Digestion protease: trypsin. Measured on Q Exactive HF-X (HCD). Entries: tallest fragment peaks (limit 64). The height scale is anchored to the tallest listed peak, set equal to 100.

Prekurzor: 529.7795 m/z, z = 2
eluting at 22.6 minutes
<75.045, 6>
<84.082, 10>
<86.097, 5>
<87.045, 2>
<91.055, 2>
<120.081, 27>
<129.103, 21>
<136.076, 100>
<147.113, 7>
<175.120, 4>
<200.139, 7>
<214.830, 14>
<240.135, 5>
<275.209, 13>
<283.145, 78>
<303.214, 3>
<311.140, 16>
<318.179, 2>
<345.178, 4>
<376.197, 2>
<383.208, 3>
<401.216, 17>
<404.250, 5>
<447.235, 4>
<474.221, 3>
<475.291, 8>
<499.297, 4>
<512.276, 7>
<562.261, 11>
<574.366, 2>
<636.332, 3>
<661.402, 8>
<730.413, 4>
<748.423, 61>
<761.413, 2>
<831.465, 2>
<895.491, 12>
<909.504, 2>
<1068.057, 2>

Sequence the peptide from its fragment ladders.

The precursor at m/z 529.7795 with charge 2+ has a neutral mass of 1057.544 Da.

From a start of water plus a proton (19.018), the y ions read from the C-terminal end:
y1 147.113: +128.095 = K
y2 275.209: +128.096 = K
y3 404.250: +129.041 = E
y4 475.291: +71.041 = A
y? 748.423: +273.132 = a gap (residues unknown)
y? 895.491: +147.068 = F
Going from the last y ion to the whole peptide (MH+): 163.06 = Y

Partial sequence: YF<gap 273.132>AEKK.

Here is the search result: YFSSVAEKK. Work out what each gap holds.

- SSV: calculated 273.132, observed 273.132
Its calculated mass is 1057.544 Da, and the precursor gives 1057.544.

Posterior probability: 0.99
Identified fragments: 147.113 (y1), 275.209 (y2), 404.250 (y3), 475.291 (y4), 748.423 (y7), 895.491 (y8), 311.140 (b2), 129.103 (y1-H2O), 730.413 (y7-H2O), 283.145 (a2), 345.178 (int(SSVA)), 84.082 (immonium K-NH3), 120.081 (immonium F), 136.076 (immonium Y)